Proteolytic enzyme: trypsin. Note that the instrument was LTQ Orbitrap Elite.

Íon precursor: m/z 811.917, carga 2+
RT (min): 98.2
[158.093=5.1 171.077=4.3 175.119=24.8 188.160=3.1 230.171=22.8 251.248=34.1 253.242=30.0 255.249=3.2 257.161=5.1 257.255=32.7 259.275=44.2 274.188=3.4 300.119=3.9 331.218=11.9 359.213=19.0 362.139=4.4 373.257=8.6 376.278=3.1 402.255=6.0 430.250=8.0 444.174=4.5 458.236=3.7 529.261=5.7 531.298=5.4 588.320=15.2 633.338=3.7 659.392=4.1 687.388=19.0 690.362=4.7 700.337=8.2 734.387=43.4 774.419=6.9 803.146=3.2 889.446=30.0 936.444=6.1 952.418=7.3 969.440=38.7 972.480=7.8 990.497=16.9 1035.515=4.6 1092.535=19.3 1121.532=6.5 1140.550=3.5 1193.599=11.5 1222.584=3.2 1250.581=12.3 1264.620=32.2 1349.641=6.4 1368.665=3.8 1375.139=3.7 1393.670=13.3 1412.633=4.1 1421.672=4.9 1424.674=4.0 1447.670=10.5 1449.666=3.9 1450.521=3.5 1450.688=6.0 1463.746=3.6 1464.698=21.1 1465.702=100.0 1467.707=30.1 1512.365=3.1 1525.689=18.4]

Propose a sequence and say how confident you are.
(tmt)-EATGVSDTMEVVR (0.99)

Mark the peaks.
158.09  y1-NH3+
175.12  y1+
230.17  intact tag
257.16  y2-NH3+
274.19  y2+
331.22  a1+
359.21  b1+
362.14  int. TME
373.26  y3+
402.26  a2+
430.25  b2+
531.30  b3+
588.32  b4+
633.34  y5+
659.39  a5+
687.39  b5+
734.39  y6+
774.42  b6+
889.45  b7+
936.44  y8+
972.48  b8-H2O+
990.50  b8+
1035.52  y9+
1092.54  y10+
1121.53  b9+
1222.58  a10+
1250.58  b10+
1264.62  y12+
1349.64  b11+